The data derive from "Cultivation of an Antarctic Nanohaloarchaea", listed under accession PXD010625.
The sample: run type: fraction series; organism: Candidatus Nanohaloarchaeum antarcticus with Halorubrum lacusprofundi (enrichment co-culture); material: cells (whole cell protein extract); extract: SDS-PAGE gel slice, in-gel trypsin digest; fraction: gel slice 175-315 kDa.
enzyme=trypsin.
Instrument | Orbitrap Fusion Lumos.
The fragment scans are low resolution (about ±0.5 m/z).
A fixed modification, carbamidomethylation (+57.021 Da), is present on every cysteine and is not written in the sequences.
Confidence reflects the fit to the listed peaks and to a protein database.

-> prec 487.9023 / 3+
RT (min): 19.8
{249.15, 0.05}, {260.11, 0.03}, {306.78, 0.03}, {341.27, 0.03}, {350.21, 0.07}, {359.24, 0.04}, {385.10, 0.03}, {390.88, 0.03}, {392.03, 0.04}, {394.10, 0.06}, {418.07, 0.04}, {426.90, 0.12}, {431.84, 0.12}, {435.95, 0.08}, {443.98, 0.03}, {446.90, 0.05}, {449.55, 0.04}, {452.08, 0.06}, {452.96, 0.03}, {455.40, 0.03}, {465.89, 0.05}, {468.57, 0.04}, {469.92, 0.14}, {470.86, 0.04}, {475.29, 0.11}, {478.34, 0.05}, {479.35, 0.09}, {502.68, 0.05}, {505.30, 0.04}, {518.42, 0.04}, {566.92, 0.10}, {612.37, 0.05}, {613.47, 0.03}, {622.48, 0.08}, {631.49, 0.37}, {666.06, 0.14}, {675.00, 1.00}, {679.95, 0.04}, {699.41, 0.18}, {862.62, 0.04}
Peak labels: 518.42: y(4), 566.92: y(9)++, 631.49: y(10)++, 675.00: y(11)++, 622.48: y(10)-H2O++, 666.06: y(11)-H2O++
Call: LSEEREAEQQSR
Probability: 99%
Alternatives: n/a
Molecular formula: C57H96N20O25
Precursor mass error: -0.3 ppm
Backbone bonds with an ion: 4 of 11
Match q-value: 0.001
Precursor neutral mass: 1460.685 Da